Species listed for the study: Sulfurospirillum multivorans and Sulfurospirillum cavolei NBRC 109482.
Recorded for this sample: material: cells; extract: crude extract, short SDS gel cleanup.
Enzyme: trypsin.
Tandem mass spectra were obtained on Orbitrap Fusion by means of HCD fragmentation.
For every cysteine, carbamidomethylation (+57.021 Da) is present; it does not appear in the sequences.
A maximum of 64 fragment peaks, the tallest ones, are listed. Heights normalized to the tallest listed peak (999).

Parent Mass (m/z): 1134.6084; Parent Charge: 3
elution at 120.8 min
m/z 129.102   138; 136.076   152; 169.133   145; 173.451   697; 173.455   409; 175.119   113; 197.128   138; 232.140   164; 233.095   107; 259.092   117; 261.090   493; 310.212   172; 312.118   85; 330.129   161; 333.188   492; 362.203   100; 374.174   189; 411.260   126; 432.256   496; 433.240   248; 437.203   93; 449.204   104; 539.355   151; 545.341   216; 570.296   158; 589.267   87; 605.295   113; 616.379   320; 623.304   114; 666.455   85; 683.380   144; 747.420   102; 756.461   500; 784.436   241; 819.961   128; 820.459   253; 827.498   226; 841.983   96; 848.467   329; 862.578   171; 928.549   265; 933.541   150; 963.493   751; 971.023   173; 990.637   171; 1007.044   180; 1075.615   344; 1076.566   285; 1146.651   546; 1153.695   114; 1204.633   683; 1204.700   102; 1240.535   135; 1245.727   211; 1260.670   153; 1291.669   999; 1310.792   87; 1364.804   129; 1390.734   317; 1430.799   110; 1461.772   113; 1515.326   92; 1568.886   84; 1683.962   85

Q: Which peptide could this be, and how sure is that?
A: EMLPVLTKPLIQYGVEEAVSAGIDTMAIVTGR
Probability: 0.98

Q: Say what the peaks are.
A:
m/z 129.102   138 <?>; 136.076   152 <immonium Y>; 169.133   145 <internal PV-CO>; 173.451   697 <?>; 173.455   409 <?>; 175.119   113 <y1>; 197.128   138 <internal PV>; 232.140   164 <y2>; 233.095   107 <a2>; 259.092   117 <internal EE>; 261.090   493 <b2>; 310.212   172 <internal LPV>; 312.118   85 <internal EEA-H2O>; 330.129   161 <internal EEA>; 333.188   492 <y3>; 362.203   100 <?>; 374.174   189 <b3>; 411.260   126 <internal PVLT>; 432.256   496 <y4>; 433.240   248 <?>; 437.203   93 <?>; 449.204   104 <internal YGVE>; 539.355   151 <internal PVLTK>; 545.341   216 <y5>; 570.296   158 <b5>; 589.267   87 <?>; 605.295   113 <?>; 616.379   320 <y6>; 623.304   114 <?>; 666.455   85 <?>; 683.380   144 <b6>; 747.420   102 <y7>; 756.461   500 <?>; 784.436   241 <?>; 819.961   128 <?>; 820.459   253 <?>; 827.498   226 <?>; 841.983   96 <b15²⁺>; 848.467   329 <y8>; 862.578   171 <?>; 928.549   265 <?>; 933.541   150 <?>; 963.493   751 <y9>; 971.023   173 <b17²⁺>; 990.637   171 <?>; 1007.044   180 <?>; 1075.615   344 <?>; 1076.566   285 <?>; 1146.651   546 <?>; 1153.695   114 <?>; 1204.633   683 <y12>; 1204.700   102 <?>; 1240.535   135 <?>; 1245.727   211 <?>; 1260.670   153 <?>; 1291.669   999 <y13>; 1310.792   87 <?>; 1364.804   129 <?>; 1390.734   317 <y14>; 1430.799   110 <?>; 1461.772   113 <y15>; 1515.326   92 <?>; 1568.886   84 <?>; 1683.962   85 <?>

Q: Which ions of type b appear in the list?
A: b2, b3, b5, b6, b15 and b17.

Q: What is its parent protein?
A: UTP--glucose-1-phosphate uridylyltransferase (galU, A0AA86AKX8, Sulfurospirillum multivorans), residues 40 to 71.